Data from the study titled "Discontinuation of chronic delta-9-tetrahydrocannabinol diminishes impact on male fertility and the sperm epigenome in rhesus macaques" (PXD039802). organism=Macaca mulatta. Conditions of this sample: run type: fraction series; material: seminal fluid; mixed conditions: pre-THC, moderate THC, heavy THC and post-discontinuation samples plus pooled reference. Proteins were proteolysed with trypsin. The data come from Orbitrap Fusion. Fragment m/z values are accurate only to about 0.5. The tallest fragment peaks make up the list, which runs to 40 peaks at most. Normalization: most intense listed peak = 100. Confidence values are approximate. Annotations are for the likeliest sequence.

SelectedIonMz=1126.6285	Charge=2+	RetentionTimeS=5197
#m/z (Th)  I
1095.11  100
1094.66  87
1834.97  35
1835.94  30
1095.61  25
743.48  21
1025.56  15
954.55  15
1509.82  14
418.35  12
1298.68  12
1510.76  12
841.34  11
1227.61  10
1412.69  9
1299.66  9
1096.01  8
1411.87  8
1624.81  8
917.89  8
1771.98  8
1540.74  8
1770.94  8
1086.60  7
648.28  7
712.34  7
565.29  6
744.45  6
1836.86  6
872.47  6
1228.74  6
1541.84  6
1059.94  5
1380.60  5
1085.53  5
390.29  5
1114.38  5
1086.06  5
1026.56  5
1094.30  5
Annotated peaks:
y2 +NK(tmtpro)	565.29
y3 +M(ox)	712.34
y4 +E	841.34
y5 +L	954.55
y6 +A	1025.56
y10	1509.82
y11 +D	1624.81
y13 +PI	1834.97
y13²⁺	917.89
b1 +(tmtpro)-L	418.35
b4 +PID	743.48
b5 +E	872.47
b8 +NQL	1227.61
b9 +A	1298.68
b10 +L	1411.87
b11 +E	1540.74
a1	390.29
a7	1086.60
b4 iso1	744.45
y6 iso1	1026.56
b8 iso1	1228.74
b9 iso1	1299.66
y10 iso1	1510.76
b11 iso1	1541.84
y13 iso1	1835.94
Top candidate: (tmtpro)-LPIDENQLALEM(ox)NK(tmtpro) - 99%
Calculated monoisotopic mass: 2251.2379 Da | Precursor mass error: +2.0 ppm | Bond coverage: 9 of 13 | Source protein: Neprilysin (MME, F7H3Y6) | Residues: 262-275 | Organism: Macaca mulatta | Observed mass: 2251.242 Da | Residues whose order the peaks leave open: P2-I3, N6-L8, N13-K14